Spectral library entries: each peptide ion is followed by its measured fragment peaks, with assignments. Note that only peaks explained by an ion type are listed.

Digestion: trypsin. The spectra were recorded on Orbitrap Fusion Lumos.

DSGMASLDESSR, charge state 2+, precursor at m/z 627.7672
175.071 10 a2+
175.119 21 y1+
185.055 11 b2-H2O+
203.066 8 b2+
242.077 35 b3-H2O+
245.076 6 internal DE
260.087 22 b3+
349.183 8 y3+
478.224 19 y4+
593.251 19 y5+
706.339 23 y6+
793.366 72 y7+
846.396 9 y8-H2O+
864.405 100 y8+
995.444 8 y9+
1052.469 20 y10+
Confidence: 99%

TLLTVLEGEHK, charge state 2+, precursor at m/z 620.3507
129.102 19 y1-H2O+
130.086 8 y1-NH3+
147.113 14 y1+
187.144 100 a2+
197.128 8 b2-H2O+
215.139 78 b2+
266.161 9 y2-H2O+
284.171 23 y2+
324.130 4 internal GEH
328.224 6 b3+
411.259 10 b4-H2O+
429.266 4 b4+
470.235 23 y4+
581.268 8 y5-H2O+
599.279 25 y5+
694.352 5 y6-H2O+
712.360 50 y6+
793.420 5 y7-H2O+
811.426 39 y7+
894.472 9 y8-H2O+
912.472 85 y8+
1007.553 15 y9-H2O+
1025.558 70 y9+
Confidence: 99%

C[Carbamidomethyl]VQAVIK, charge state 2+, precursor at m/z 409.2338
129.103 54 y1-H2O+
130.087 26 y1-NH3+
133.043 25 a1+
147.113 50 y1+
200.103 15 internal QA
228.135 5 internal VQ
232.112 100 a2+
242.187 5 y2-H2O+
260.107 12 b2+
260.197 44 y2+
299.172 46 internal VQA
359.266 10 y3+
371.140 5 b3-NH3+
388.166 14 b3+
412.255 4 internal QAVI
430.302 18 y4+
441.191 7 b4-H2O+
442.178 5 b4-NH3+
459.202 18 b4+
541.336 27 y5-NH3+
558.360 21 y5+
657.426 11 y6+
Confidence: 99%